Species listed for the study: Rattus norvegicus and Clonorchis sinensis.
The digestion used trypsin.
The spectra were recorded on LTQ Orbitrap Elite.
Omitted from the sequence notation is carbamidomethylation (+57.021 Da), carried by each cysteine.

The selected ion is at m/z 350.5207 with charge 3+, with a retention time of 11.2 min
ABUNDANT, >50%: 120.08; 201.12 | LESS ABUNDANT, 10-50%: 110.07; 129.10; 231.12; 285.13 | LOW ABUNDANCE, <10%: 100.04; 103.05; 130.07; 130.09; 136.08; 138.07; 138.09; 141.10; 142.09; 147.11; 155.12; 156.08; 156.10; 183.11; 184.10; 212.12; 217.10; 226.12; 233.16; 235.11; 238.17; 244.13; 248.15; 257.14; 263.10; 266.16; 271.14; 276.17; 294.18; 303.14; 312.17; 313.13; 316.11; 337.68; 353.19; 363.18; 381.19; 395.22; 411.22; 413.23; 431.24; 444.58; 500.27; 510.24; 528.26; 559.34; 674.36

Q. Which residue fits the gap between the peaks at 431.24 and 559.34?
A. The difference is 128.10, which corresponds to lysine (K), residue mass 128.09.

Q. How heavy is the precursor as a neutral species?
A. Computed: 1048.540 Da. Method: (m/z − 1.00728) × 3.

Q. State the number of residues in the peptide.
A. Its length is 8 residues.

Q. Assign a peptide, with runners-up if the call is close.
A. DLFDKHFK
Certainty: 0.99
Other contenders: none

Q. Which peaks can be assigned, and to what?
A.
- 147.11: y1+
- 294.18: y2+
- 431.24: y3+
- 559.34: y4+
- 674.36: y5+
- 337.68: y5++
- 411.22: y6++
- 129.10: y1-H2O+
- 130.09: y1-NH3+
- 276.17: y2-H2O+
- 413.23: y3-H2O+
- 201.12: a2+
- 235.11: internal-FD-CO
- 238.17: internal-KH-CO
- 244.13: internal-DK
- 257.14: internal-HF-CO
- 263.10: internal-FD
- 266.16: internal-KH
- 285.13: internal-HF
- 381.19: internal-DKH
- 528.26: internal-FDKH
- 110.07: imm(H)
- 120.08: imm(F)

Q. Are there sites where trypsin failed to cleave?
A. The enzyme failed to cut after K5, giving a count of 1.